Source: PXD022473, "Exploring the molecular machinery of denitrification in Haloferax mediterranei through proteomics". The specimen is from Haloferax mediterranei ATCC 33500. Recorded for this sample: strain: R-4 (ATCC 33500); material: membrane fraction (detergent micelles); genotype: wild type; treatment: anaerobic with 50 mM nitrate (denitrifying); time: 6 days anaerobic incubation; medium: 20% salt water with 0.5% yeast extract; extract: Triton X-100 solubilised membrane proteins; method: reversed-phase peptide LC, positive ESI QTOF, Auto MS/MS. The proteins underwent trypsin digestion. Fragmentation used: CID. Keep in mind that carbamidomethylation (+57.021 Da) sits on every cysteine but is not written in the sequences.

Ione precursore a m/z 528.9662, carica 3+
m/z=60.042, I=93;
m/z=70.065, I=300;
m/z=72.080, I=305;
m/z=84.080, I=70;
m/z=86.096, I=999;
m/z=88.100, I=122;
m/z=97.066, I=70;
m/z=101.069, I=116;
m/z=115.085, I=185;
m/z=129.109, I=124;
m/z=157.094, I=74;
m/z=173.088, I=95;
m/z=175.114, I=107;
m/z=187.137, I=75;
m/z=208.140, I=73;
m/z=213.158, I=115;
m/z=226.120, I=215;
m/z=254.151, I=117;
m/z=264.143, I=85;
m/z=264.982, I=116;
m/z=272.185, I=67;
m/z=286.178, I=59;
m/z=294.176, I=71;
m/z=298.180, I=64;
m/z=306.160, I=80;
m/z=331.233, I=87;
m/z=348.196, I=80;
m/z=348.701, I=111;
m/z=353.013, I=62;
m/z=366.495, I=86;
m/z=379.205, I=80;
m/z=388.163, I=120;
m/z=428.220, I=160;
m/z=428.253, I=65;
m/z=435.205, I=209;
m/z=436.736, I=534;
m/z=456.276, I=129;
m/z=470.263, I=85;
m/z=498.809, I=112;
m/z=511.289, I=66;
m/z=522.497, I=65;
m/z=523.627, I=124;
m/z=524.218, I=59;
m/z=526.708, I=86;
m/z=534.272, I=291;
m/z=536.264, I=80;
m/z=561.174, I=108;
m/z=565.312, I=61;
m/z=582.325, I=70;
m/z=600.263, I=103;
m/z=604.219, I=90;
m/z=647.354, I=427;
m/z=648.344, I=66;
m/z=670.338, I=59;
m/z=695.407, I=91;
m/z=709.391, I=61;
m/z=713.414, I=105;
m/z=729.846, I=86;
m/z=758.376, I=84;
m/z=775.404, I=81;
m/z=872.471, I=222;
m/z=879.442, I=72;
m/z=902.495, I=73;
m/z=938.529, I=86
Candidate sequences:
1) VGLTALSAPQIVEMR (99%)
Modifications: none | Chemical formula: C69H121N19O21S | Theoretical neutral mass: 1583.8705 Da | Precursor mass error: +3.9 ppm | Share of listed intensity explained: 55% | Bond coverage: 7 of 14 | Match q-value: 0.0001 | Protein match: ABC transporter permease (nosY, I3R8X4) | Location: 213-227 | Species: Haloferax mediterranei
Peak identities: 70.07 imm. P, 72.08 imm. V, 86.10 imm. L/I, 157.09 b(2), 213.16 internal IV, 226.12 internal PQ, 286.18 internal LTA, 306.16 y(2), 379.21 y(6)-18^2+, 428.22 y(7)-17^2+, 435.21 y(3), 436.74 y(7)^2+, 470.26 internal QIVE, 534.27 y(4), 647.35 y(5), 695.41 b(8)-18, 713.41 b(8), 758.38 y(6)-17, 775.40 y(6), 872.47 y(7), 938.53 b(10)